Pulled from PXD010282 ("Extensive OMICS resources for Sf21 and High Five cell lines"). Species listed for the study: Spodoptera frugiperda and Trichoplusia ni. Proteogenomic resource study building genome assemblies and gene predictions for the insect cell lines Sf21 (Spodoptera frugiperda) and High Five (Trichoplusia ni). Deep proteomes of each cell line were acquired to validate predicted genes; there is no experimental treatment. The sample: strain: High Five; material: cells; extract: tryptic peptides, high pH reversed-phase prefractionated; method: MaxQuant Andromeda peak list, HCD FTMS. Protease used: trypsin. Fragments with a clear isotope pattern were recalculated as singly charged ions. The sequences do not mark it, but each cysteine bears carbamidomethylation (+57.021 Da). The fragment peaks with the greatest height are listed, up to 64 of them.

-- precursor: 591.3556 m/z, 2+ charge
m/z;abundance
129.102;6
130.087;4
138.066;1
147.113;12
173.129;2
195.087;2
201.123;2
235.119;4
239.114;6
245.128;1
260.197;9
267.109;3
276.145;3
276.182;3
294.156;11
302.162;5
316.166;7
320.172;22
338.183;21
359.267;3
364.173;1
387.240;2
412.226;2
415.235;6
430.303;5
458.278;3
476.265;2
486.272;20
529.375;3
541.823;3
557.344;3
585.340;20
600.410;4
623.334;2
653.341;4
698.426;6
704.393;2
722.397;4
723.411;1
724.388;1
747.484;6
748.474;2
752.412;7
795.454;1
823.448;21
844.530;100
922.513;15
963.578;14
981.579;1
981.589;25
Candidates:
1) VTHPFAVAVLK (tentative)
2) VTHPFAVAVIK (tentative)
Observed mass: 1180.697 Da
Fragment assignments (top candidate): 129.102 y1-H2O, 130.087 y1-NH3, 147.113 y1, 173.129 a2, 201.123 b2, 235.119 int(HP), 239.114 int(TH), 245.128 int(PF), 260.197 y2, 316.166 int(PFA), 320.172 b3-H2O, 338.183 b3, 359.267 y3, 412.226 b8²⁺, 415.235 int(PFAV), 430.303 y4, 486.272 int(PFAVA), 529.375 y5, 541.823 y10²⁺, 585.340 int(PFAVAV), 600.410 y6, 653.341 b6, 747.484 y7, 752.412 b7, 795.454 a8, 823.448 b8, 844.530 y8, 922.513 b9, 981.589 y9